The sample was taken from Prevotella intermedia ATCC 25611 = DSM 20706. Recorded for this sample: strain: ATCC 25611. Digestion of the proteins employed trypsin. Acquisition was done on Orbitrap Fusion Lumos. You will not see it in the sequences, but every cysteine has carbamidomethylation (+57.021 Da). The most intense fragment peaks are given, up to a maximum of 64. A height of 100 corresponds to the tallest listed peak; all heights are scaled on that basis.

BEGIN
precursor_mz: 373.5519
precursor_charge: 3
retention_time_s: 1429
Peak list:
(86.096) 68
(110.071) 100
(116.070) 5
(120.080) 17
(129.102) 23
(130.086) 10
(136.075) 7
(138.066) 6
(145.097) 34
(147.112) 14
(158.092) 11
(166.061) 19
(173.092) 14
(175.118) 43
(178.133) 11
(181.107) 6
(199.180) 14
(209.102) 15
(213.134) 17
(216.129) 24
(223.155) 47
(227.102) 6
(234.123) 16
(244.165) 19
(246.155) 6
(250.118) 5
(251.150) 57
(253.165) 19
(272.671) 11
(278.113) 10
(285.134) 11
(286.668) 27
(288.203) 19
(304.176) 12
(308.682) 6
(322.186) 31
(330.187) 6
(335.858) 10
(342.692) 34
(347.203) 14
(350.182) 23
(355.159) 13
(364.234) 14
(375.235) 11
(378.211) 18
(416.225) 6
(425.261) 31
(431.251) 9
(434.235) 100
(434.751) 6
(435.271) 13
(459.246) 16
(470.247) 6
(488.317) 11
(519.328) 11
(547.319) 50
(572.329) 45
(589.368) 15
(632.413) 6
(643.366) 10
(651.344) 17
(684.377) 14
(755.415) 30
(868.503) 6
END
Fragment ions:
* 86.10 = imm L/I
* 110.07 = imm H
* 145.10 = internal TA-CO
* 158.09 = y1-NH3
* 173.09 = internal TA
* 175.12 = y1
* 181.11 = internal AH-CO
* 209.10 = internal AH
* 223.16 = a2
* 246.16 = y2
* 251.15 = b2
* 286.67 = b5²⁺
* 322.19 = internal HIA
* 335.86 = y9³⁺
* 342.69 = y6²⁺
* 347.20 = y3
* 364.23 = b3
* 378.21 = y7²⁺
* 416.23 = y4-H2O
* 434.24 = y4
* 434.75 = y8²⁺
* 435.27 = b4
* 459.25 = internal HIAH
* 547.32 = y5
* 572.33 = b5
* 684.38 = y6
* 755.42 = y7
* 868.50 = y8
Ranking: {"LHIAHLSTAR": "99%"}
Formula: C49H83N17O13
Mass error: -1.6 ppm
Explained intensity: 64%
Bond coverage: 9 of 9
Neutral mass: 1117.634 Da